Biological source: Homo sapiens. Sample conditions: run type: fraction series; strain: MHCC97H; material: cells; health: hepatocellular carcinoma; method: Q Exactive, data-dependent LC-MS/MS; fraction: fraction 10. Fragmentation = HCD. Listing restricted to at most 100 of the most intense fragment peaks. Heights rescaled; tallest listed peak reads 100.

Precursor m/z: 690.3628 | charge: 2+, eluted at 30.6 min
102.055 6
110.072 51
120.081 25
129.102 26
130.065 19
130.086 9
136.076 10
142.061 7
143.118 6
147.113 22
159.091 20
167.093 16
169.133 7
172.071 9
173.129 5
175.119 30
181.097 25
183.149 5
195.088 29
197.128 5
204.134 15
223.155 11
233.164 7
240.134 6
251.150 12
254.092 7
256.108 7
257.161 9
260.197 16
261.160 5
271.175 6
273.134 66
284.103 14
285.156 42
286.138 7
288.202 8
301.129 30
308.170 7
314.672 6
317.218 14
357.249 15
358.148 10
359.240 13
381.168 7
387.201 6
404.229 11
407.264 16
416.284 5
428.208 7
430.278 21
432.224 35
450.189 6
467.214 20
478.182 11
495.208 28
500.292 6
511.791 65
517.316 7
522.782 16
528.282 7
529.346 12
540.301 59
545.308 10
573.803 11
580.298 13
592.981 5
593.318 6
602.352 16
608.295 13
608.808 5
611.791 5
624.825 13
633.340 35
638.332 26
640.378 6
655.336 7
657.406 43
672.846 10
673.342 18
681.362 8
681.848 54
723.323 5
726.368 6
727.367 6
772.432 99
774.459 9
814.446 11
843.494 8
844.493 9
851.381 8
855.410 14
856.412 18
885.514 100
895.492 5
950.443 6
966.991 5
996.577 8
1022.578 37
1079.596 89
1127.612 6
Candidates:
1. NWGHLDQVAALR (very high, 99%)
Monoisotopic mass: 1378.7106 Da | Precursor mass error: +0.3 ppm | Explained intensity: 61% | Bonds covered: 11 of 11 | Organism: Homo sapiens | Precursor neutral mass: 1378.711 Da | Order not fixed by the main ion series: none
Marked peaks: 110.07 is imm(H) | 159.09 is imm(W) | 167.09 is GH-CO internal | 175.12 is y1 | 195.09 is GH internal | 223.16 is HL-CO internal | 251.15 is HL internal | 271.18 is y2-NH3 | 273.13 is a2 | 284.10 is b2-NH3 | 288.20 is y2 | 301.13 is b2 | 308.17 is GHL internal | 358.15 is b3 | 359.24 is y3 | 381.17 is WGH internal | 430.28 is y4 | 467.21 is b8-NH3 2+ | 478.18 is b4-NH3 | 495.21 is b4 | 511.79 is y9 2+ | 529.35 is y5 | 540.30 is y10 2+ | 580.30 is a5 | 608.30 is b5 | 624.83 is y11-NH3 2+ | 633.34 is y11 2+ | 640.38 is y6-NH3 | 657.41 is y6 | 681.36 is p-H2O 2+ | 681.85 is p-NH3 2+ | 723.32 is b6 | 772.43 is y7 | 851.38 is b7 | 885.51 is y8 | 950.44 is b8 | 1022.58 is y9 | 1079.60 is y10